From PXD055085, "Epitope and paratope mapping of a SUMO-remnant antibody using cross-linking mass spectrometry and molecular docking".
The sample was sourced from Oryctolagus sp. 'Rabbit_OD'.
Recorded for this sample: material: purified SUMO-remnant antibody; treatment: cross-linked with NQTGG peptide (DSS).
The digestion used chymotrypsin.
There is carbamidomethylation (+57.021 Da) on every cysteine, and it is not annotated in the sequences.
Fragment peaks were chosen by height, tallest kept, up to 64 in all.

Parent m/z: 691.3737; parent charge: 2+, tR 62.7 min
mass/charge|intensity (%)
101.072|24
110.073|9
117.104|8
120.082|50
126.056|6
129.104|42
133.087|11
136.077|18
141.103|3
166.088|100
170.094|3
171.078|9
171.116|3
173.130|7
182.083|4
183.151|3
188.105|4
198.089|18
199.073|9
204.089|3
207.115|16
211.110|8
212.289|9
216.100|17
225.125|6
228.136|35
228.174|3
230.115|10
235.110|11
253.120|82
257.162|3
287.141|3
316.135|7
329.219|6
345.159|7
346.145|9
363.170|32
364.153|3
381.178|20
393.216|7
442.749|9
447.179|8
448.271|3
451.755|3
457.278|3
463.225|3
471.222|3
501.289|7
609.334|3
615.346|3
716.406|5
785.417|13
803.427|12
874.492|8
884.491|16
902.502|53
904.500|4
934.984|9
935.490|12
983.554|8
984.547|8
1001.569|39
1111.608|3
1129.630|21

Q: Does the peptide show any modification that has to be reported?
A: Modifications to report: none.

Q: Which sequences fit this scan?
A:
1. KVTQGTTSVVQSF: 0.99

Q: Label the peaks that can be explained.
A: y1 = 166.088, y2 = 253.120, b9 = 902.502, imm(F) = 120.082, b10 = 1001.569, internal VQ = 228.136, y3-H2O = 363.170, imm(Q) = 101.072, b11 = 1129.630, y3 = 381.178, internal QS-H2O = 198.089, internal QS = 216.100, b9-H2O = 884.491, b8-H2O = 785.417, b8 = 803.427, y2-H2O = 235.110, internal TQ = 230.115, b9-H2O^2 = 442.749, b10-NH3 = 984.547, b10-H2O = 983.554, b10^2 = 501.289, b8-H2O^2 = 393.216, b3 = 329.219, b7 = 716.406, internal QS-CO = 188.105, y4-NH3 = 463.225, b4 = 457.278, y3-NH3 = 364.153, b9^2 = 451.755, b2 = 228.174, b6 = 615.346, b11-H2O = 1111.608

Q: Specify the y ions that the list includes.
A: y1, y2 and y3.

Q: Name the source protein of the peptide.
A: Ig kappa-b4 chain C region (P01840, Oryctolagus cuniculus), residues 86 to 98; the same sequence is also encoded elsewhere (other genes: 20).

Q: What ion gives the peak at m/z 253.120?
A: Assignment for m/z 253.120: y2, i.e. the last 2 residues (SF), charge 1+.